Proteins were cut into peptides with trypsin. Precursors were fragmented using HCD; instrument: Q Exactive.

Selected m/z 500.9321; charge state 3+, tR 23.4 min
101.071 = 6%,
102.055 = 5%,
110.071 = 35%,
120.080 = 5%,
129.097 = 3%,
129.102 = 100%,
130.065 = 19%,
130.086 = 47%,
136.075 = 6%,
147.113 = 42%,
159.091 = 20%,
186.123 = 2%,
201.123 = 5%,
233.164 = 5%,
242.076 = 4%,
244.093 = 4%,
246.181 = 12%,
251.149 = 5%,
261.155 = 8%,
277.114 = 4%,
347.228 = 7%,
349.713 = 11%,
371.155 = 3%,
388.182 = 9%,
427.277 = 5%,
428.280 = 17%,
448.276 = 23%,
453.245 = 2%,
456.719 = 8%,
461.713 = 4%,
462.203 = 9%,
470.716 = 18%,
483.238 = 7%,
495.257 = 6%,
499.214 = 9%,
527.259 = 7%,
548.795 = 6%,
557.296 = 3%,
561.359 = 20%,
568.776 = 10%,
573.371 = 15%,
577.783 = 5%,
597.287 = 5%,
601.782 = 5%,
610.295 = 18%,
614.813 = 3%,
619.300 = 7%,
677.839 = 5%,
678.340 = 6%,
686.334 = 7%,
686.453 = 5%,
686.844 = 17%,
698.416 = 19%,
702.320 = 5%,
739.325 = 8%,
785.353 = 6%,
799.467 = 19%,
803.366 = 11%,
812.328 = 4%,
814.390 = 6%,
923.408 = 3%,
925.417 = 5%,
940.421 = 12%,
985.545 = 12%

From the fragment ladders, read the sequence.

The precursor m/z of 500.9321 at charge 3+ translates to a neutral mass of 1499.774 Da.

Start at 19.018 (water plus a proton) and follow the y series from the C-terminus:
y1 147.113: +128.095 = K
y2 246.181: +99.068 = V
y3 347.228: +101.047 = T
y4 448.276: +101.048 = T
y5 561.359: +113.083 = L/I
y6 698.416: +137.057 = H
y7 799.467: +101.051 = T
y8 985.545: +186.078 = W
From the final y ion to the whole peptide (MH+): 515.24 = an unresolved gap

b series, read from the N-terminus, beginning at a proton (1.007):
b2 186.123: +185.116 = a mass that would fit G + K
b4 388.182: +202.059 = a mass that would fit A + M, or D + S
b6 702.320: +314.138 = a mass that would fit Q + W
b7 803.366: +101.046 = T
b8 940.421: +137.055 = H

Between the cleavages of b 388.182 and y 985.545, by the precursor mass: 128.06 = Q

The steps fix <gap 185.116><gap 202.059>QWTHLTTVK, where a mass stands for residues that they leave open. Read L as L or I.

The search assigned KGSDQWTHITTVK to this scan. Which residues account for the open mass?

The gap of 185.116 is KG, calculated 185.116.
The gap of 202.059 is SD, calculated 202.059.
The whole peptide comes to 1499.773 Da, against 1499.774 measured.

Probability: 0.99
Peak identities: 101.07 Q immonium | 110.07 H immonium | 129.10 y1-H2O | 130.09 y1-NH3 | 147.11 y1 | 159.09 W immonium | 186.12 b2 | 201.12 internal TV | 244.09 internal DQ | 246.18 y2 | 251.15 internal HI | 347.23 y3 | 349.71 y6++ | 371.16 b4-NH3 | 388.18 b4 | 448.28 y4 | 453.25 internal THIT | 461.71 b8-H2O++ | 462.20 b8-NH3++ | 470.72 b8++ | 495.26 parent-NH3+++ | 499.21 b5-NH3 | 527.26 b9++ | 548.80 y9-NH3++ | 561.36 y5 | 568.78 b10-H2O++ | 577.78 b10++ | 614.81 y10++ | 619.30 b11-H2O++ | 677.84 b12++ | 678.34 b12++ isotope | 686.84 y12++ | 698.42 y6 | 702.32 b6 | 785.35 b7-H2O | 799.47 y7 | 803.37 b7 | 940.42 b8 | 985.55 y8